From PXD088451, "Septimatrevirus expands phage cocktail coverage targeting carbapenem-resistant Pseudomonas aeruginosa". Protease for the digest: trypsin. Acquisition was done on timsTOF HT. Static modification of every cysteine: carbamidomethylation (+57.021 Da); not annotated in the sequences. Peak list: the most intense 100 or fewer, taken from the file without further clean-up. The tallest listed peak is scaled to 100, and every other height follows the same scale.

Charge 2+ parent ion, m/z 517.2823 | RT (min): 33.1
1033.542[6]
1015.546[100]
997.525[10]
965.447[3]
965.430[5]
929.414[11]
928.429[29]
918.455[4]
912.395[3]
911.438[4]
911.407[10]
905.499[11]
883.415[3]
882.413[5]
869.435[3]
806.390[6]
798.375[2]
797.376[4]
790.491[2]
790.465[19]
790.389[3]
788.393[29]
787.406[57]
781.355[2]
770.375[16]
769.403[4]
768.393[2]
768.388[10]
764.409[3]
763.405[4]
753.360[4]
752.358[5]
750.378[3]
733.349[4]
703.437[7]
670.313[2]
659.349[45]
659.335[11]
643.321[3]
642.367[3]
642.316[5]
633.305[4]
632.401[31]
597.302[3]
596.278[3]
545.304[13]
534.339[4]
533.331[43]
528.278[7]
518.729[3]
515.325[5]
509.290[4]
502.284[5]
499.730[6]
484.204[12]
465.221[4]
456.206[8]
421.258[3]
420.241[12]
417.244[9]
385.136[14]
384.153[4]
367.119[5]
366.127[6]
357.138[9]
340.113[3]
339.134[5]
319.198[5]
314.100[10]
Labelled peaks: 319.20 -> y3, 420.24 -> y4, 533.33 -> y5, 632.40 -> y6, 703.44 -> y7, 790.47 -> y8, 905.50 -> y9, 515.33 -> y5-H2O, 314.10 -> b3-NH3, 384.15 -> b4-H2O, 385.14 -> b4-NH3, 484.20 -> b5-NH3, 768.39 -> b8-H2O, 869.44 -> b9-H2O, 534.34 -> y5 isotope
Proposed peptide: QDSAVLTATK
How sure: high
Runners-up: -
Calculated monoisotopic mass: 1032.5451 Da; Backbone bonds with an ion: 7 of 9; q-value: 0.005; Order not shown by the fragments: A8-K10